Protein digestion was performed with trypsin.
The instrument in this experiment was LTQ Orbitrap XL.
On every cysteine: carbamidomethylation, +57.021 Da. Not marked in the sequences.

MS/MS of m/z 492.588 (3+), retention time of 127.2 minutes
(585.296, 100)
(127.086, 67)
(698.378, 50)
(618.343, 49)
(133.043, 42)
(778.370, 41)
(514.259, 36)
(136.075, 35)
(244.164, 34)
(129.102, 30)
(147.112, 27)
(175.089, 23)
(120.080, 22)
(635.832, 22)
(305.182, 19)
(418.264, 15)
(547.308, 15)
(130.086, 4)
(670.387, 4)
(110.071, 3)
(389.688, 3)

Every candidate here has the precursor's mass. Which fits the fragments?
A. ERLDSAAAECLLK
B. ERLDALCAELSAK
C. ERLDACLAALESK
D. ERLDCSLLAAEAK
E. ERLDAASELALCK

ERLDALCAELSAK, choice B. Looking at matched b and y ions, we get 2 for A, 10 for B, 5 for C, 2 for D and 3 for E.

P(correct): 0.99
Peak identities:
ion	m/z
y1-H2O	129.102
y1-NH3	130.086
Imm-C(cam)	133.043
y1	147.112
y3	305.182
y7^2	389.688
y4	418.264
b4	514.259
y5	547.308
b5	585.296
y6	618.343
a6	670.387
b6	698.378
y7	778.370